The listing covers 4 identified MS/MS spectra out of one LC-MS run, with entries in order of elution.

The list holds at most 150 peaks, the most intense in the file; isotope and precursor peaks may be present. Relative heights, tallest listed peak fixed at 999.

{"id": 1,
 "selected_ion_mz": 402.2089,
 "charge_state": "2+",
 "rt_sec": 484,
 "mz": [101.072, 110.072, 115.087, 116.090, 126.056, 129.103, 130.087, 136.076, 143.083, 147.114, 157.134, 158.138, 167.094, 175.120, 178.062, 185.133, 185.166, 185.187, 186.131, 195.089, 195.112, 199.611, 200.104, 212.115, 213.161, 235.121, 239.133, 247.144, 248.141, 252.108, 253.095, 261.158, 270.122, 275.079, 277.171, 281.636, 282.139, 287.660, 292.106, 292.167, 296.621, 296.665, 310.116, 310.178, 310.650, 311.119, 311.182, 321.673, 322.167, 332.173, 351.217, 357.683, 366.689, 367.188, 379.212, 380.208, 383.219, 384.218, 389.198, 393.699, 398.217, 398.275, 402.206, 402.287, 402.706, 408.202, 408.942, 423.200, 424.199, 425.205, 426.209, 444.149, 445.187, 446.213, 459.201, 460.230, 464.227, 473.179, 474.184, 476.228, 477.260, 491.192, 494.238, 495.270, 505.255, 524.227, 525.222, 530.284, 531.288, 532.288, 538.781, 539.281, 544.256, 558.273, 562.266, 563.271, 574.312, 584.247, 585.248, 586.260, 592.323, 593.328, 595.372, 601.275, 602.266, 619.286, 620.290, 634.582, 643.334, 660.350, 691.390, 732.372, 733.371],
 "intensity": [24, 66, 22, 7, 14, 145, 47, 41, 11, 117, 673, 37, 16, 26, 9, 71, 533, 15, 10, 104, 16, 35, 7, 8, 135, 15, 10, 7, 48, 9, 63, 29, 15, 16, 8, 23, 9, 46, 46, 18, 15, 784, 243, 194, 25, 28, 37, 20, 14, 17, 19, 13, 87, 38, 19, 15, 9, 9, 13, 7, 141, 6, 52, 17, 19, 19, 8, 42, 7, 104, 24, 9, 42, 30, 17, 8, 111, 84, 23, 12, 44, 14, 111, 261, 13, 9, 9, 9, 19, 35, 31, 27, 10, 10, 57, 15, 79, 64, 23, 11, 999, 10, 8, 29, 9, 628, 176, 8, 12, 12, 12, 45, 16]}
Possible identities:
#1 AIGHDYK	firm, 99%
Error: +7.3 ppm; Bond coverage: 6 of 6; Residues whose order the peaks leave open: none
What each peak is: [(110.072, "H immonium"), (129.103, "y1-H2O"), (130.087, "y1-NH3"), (136.076, "Y immonium"), (147.114, "y1"), (157.134, "a2"), (158.138, "a2 M+1"), (281.636, "y4(2+)"), (282.139, "y4(2+) M+1"), (292.167, "y2-H2O"), (310.116, "GHD internal"), (310.178, "y2"), (311.119, "GHD internal M+1"), (311.182, "y2 M+1"), (351.217, "a4"), (357.683, "y6-H2O(2+)"), (366.689, "y6(2+)"), (367.188, "y6(2+) M+1"), (379.212, "b4"), (393.699, "parent-NH3(2+)"), (402.206, "parent(2+)"), (402.706, "parent(2+) M+1"), (423.200, "IGHD internal"), (424.199, "IGHD internal M+1"), (425.205, "y3"), (426.209, "y3 M+1"), (473.179, "GHDY internal"), (474.184, "GHDY internal M+1"), (476.228, "b5-H2O"), (494.238, "b5"), (544.256, "y4-H2O"), (562.266, "y4"), (563.271, "y4 M+1"), (601.275, "y5-H2O"), (602.266, "y5-NH3"), (619.286, "y5"), (620.290, "y5 M+1"), (732.372, "y6"), (733.371, "y6 M+1")]
Probable co-eluting peptide: LVPPHGGK [z=2] - b2 213.161, y3 261.158, y4 398.217, y5 495.270, y6 592.323, y7 691.390

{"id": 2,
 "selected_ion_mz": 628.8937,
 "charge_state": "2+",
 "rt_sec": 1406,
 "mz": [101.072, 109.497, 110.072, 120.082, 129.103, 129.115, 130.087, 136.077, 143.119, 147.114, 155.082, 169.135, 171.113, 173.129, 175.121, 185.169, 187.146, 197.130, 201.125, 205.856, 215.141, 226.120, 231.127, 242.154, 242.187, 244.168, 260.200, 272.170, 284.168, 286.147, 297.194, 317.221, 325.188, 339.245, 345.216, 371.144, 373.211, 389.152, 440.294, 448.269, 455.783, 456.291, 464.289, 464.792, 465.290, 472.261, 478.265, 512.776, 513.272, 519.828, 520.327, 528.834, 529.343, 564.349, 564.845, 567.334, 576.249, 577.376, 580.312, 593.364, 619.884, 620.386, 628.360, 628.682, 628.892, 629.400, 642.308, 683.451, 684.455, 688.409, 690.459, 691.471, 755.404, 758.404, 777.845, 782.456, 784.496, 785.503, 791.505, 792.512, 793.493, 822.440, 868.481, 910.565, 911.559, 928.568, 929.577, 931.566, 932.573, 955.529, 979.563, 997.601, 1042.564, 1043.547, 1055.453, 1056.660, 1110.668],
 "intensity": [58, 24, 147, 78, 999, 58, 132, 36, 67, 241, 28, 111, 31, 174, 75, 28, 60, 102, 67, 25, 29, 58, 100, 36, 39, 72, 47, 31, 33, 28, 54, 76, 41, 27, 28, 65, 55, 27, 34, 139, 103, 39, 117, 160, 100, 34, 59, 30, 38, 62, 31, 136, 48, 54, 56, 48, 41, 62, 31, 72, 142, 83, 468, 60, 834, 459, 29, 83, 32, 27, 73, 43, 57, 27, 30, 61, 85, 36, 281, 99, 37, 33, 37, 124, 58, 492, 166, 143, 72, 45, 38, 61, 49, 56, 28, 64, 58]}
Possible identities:
#1 SLKHTLIFGIK	firm, 99%
Error: +6.0 ppm; Bond coverage: 9 of 10; Residues whose order the peaks leave open: S1-L2
What each peak is: [(110.072, "H immonium"), (120.082, "F immonium"), (129.103, "y1-H2O"), (130.087, "y1-NH3"), (143.119, "GI-CO internal"), (147.114, "y1"), (171.113, "GI internal"), (173.129, "a2"), (187.146, "TL-CO internal"), (197.130, "TL-H2O internal"), (201.125, "b2"), (215.141, "TL internal"), (242.187, "y2-H2O"), (260.200, "y2"), (284.168, "b5(2+)"), (317.221, "y3"), (448.269, "b4-H2O"), (455.783, "y8-H2O(2+)"), (464.289, "y4"), (464.792, "y8(2+)"), (465.290, "y8(2+) M+1"), (519.828, "y9-H2O(2+)"), (520.327, "y9-H2O(2+) M+1"), (528.834, "y9(2+)"), (567.334, "b5"), (577.376, "y5"), (619.884, "parent-H2O(2+)"), (620.386, "parent-H2O(2+) M+1"), (628.892, "parent(2+)"), (690.459, "y6"), (791.505, "y7"), (792.512, "y7 M+1"), (793.493, "b7"), (910.565, "y8-H2O"), (928.568, "y8"), (929.577, "y8 M+1"), (979.563, "b9-H2O"), (997.601, "b9"), (1056.660, "y9"), (1110.668, "b10")]

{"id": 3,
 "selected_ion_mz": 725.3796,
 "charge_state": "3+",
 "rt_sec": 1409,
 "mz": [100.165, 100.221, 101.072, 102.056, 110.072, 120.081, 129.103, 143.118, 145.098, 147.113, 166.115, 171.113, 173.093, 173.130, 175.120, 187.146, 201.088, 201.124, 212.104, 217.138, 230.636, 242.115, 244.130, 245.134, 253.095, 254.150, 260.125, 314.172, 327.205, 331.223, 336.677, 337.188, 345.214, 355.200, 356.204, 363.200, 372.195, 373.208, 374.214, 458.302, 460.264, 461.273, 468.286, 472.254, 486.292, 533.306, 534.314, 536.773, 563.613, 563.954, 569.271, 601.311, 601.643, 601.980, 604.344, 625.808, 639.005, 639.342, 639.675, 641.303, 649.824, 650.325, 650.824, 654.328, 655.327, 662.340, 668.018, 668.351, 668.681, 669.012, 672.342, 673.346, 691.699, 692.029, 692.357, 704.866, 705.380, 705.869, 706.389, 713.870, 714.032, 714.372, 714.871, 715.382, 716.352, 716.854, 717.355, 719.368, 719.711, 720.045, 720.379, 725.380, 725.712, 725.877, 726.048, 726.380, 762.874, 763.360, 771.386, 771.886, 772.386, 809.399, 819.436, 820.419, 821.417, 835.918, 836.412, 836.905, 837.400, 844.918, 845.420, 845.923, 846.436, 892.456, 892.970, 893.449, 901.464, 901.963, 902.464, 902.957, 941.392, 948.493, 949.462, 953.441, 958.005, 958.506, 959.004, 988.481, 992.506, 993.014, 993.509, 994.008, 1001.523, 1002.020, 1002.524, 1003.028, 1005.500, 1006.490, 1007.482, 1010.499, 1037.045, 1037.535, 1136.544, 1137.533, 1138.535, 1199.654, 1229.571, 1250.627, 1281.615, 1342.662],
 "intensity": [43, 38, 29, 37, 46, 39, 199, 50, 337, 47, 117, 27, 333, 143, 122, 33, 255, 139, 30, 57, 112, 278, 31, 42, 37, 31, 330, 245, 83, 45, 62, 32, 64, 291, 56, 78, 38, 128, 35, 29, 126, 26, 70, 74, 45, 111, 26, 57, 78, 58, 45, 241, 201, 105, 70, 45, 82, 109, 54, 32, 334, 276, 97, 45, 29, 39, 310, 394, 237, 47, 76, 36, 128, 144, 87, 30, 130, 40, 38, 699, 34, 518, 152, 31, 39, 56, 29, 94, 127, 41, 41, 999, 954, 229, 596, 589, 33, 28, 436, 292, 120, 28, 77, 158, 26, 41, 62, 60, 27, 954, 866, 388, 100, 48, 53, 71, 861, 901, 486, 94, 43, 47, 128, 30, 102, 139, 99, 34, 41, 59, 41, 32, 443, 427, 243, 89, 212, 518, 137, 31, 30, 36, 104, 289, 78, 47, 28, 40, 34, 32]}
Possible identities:
#1 TASILFDKPEETVAPDERR	firm, 99%
Error: +7.1 ppm; Bond coverage: 15 of 18; Residues whose order the peaks leave open: P9-E10, T12-V13, P15-D16
What each peak is: [(102.056, "E immonium"), (120.081, "F immonium"), (143.118, "VA-CO internal"), (145.098, "a2"), (166.115, "y2(2+)"), (171.113, "VA internal"), (173.093, "b2"), (173.130, "SI-CO internal"), (175.120, "y1"), (201.124, "SI internal"), (230.636, "y3(2+)"), (242.115, "b3-H2O"), (244.130, "DK internal"), (260.125, "b3"), (331.223, "y2"), (336.677, "y5(2+)"), (345.214, "a4"), (355.200, "b4-H2O"), (356.204, "b4-H2O M+1"), (372.195, "y6(2+)"), (373.208, "b4"), (374.214, "b4 M+1"), (458.302, "a5"), (460.264, "y3"), (468.286, "b5-H2O"), (472.254, "y8(2+)"), (486.292, "b5"), (536.773, "y9(2+)"), (639.005, "y16(3+)"), (639.342, "y16(3+) M+1"), (639.675, "y16(3+) M+2"), (641.303, "y11-NH3(2+)"), (649.824, "y11(2+)"), (650.325, "y11(2+) M+1"), (650.824, "y11(2+) M+2"), (654.328, "y5-H2O"), (655.327, "y5-H2O M+1"), (668.018, "y17(3+)"), (668.351, "y17(3+) M+1"), (668.681, "y17(3+) M+2"), (669.012, "y17(3+) M+3"), (672.342, "y5"), (673.346, "y5 M+1"), (691.699, "y18(3+)"), (692.029, "y18(3+) M+1"), (704.866, "y12-H2O(2+)"), (713.870, "y12(2+)"), (714.372, "y12(2+) M+1"), (714.871, "y12(2+) M+2"), (719.368, "parent-H2O(3+)"), (725.380, "parent(3+)"), (725.712, "parent(3+) M+1"), (726.048, "parent(3+) M+2"), (726.380, "parent(3+) M+3"), (762.874, "y13-NH3(2+)"), (771.386, "y13(2+)"), (771.886, "y13(2+) M+1"), (772.386, "y13(2+) M+2"), (835.918, "y14-H2O(2+)"), (836.412, "y14-NH3(2+)"), (844.918, "y14(2+)"), (845.420, "y14(2+) M+1"), (845.923, "y14(2+) M+2"), (892.456, "y15-H2O(2+)"), (901.464, "y15(2+)"), (901.963, "y15(2+) M+1"), (902.464, "y15(2+) M+2"), (958.005, "y16(2+)"), (958.506, "y16(2+) M+1"), (959.004, "y16(2+) M+2"), (992.506, "y17-H2O(2+)"), (993.014, "y17-NH3(2+)"), (993.509, "y17-NH3(2+) M+1"), (994.008, "y17-NH3(2+) M+2"), (1001.523, "y17(2+)"), (1002.020, "y17(2+) M+1"), (1002.524, "y17(2+) M+2"), (1003.028, "y17(2+) M+3"), (1037.045, "y18(2+)"), (1281.615, "y11-NH3")]

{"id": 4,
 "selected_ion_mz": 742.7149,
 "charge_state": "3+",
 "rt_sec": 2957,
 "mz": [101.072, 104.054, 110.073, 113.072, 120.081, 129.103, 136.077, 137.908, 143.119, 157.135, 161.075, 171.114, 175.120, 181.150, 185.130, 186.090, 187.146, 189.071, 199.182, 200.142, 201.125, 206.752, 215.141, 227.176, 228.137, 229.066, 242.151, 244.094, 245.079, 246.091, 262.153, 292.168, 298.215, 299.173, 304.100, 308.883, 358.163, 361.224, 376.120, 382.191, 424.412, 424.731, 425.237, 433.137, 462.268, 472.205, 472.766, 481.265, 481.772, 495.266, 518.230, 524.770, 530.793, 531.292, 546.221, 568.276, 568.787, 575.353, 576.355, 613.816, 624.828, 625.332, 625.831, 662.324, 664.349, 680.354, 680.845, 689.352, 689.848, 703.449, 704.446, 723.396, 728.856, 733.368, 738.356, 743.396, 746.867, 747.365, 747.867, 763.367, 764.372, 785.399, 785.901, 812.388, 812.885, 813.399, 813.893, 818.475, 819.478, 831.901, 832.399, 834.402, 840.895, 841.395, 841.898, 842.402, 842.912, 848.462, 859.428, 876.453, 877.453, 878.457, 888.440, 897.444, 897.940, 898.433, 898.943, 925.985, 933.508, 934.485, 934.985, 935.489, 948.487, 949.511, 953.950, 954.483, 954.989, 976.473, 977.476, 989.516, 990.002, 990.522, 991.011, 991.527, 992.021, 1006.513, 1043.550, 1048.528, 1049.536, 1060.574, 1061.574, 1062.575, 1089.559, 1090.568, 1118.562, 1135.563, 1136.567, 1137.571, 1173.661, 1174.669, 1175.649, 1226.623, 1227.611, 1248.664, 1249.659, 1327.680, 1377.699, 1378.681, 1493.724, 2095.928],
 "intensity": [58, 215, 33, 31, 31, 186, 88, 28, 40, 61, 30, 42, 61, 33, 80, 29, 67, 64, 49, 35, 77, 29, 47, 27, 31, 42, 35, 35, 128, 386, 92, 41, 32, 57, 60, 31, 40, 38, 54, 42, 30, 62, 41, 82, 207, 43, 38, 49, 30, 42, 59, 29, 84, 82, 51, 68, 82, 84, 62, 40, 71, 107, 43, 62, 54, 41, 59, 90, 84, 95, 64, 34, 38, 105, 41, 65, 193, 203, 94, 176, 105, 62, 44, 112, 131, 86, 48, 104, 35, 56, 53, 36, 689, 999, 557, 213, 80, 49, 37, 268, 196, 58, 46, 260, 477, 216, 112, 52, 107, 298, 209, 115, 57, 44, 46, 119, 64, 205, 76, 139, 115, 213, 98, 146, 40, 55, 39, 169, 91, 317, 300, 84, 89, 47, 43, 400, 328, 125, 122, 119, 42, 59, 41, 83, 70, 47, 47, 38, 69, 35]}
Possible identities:
#1 MNIGQILETHLGWAGMELGR	firm, 99%
Error: +6.4 ppm; Bond coverage: 11 of 19; Residues whose order the peaks leave open: M1-N2, G4-I6, G12-W13, G15-G19
What each peak is: [(101.072, "Q immonium"), (104.054, "M immonium"), (110.073, "H immonium"), (175.120, "y1"), (229.066, "b2-NH3"), (246.091, "b2"), (613.816, "y11(2+)"), (662.324, "y6"), (664.349, "y12(2+)"), (728.856, "y13(2+)"), (733.368, "y7"), (785.399, "y14(2+)"), (785.901, "y14(2+) M+1"), (897.444, "y16-NH3(2+)"), (897.940, "y16-NH3(2+) M+1"), (898.433, "y16-NH3(2+) M+2"), (898.943, "y16-NH3(2+) M+3"), (925.985, "y17-NH3(2+)"), (934.485, "y17(2+)"), (934.985, "y17(2+) M+1"), (935.489, "y17(2+) M+2"), (976.473, "y9"), (977.476, "y9 M+1"), (1089.559, "y10"), (1090.568, "y10 M+1"), (1226.623, "y11"), (1327.680, "y12")]
Probable co-eluting peptide: YKDLQDIIAILGMDELSDDDKLTVSR [z=4] - y2 262.153, b2 292.168, y3 361.224, y4 462.268, y5 575.353, y6 703.449, b6 763.367, y7 818.475, b7 876.453, y8 933.508, y9 1048.528, b9 1060.574, y10 1135.563, b10 1173.661, y12 1377.699

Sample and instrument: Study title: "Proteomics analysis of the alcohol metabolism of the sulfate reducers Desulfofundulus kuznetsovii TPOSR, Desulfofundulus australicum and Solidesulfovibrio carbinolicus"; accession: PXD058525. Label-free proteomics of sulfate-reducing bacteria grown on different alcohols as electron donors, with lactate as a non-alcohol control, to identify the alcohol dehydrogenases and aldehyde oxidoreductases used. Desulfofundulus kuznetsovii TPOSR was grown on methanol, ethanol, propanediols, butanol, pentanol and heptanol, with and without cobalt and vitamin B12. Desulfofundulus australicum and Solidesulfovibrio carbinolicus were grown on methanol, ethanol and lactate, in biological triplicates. Sample details: material: cells; genotype: wild type; treatment: electron donor: methanol; dose: 20 mM; medium: sulfate basal medium with cobalt and vitamin B12; time: mid-exponential phase. Protein digestion was performed with trypsin. The fragmentation method was HCD, and the measurements were made on Orbitrap Exploris 480.